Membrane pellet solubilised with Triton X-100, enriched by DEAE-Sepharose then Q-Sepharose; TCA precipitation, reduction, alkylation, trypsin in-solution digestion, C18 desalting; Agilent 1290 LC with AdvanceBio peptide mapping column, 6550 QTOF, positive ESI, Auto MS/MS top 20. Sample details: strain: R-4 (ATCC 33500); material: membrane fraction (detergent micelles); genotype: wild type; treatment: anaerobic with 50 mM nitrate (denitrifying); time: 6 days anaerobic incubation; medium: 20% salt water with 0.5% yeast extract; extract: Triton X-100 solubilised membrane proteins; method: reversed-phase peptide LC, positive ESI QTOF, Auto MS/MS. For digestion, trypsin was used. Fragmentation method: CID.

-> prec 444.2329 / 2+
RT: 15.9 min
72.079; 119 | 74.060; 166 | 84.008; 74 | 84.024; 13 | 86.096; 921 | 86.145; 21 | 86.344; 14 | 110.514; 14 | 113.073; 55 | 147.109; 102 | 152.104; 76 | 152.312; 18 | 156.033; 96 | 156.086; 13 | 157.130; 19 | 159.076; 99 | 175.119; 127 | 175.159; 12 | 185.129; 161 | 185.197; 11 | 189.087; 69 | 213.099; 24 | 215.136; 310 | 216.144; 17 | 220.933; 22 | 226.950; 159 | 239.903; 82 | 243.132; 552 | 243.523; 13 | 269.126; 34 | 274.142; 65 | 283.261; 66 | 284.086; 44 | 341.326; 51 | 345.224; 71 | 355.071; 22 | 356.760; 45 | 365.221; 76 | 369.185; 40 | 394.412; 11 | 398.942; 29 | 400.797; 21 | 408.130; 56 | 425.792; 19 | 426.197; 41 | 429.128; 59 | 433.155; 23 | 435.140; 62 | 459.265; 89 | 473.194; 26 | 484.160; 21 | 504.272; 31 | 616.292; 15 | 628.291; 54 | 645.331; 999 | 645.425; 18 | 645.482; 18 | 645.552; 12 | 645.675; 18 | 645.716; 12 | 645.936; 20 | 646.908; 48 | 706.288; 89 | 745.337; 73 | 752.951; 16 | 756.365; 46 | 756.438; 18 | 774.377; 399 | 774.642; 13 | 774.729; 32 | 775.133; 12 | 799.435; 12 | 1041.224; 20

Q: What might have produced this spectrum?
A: IEGENAVR, 90%

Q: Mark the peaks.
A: {"y1": 175.119, "y3": 345.224, "y4": 459.265, "y6": 645.331, "y7": 774.377, "b2": 243.132, "y7-H2O": 756.365, "a2": 215.136, "Imm-V": 72.079, "Imm-L/I": 86.096}

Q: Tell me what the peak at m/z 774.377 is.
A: The peak at m/z 774.377 is the ion y7, which here means the last 7 residues (EGENAVR), charge 1+.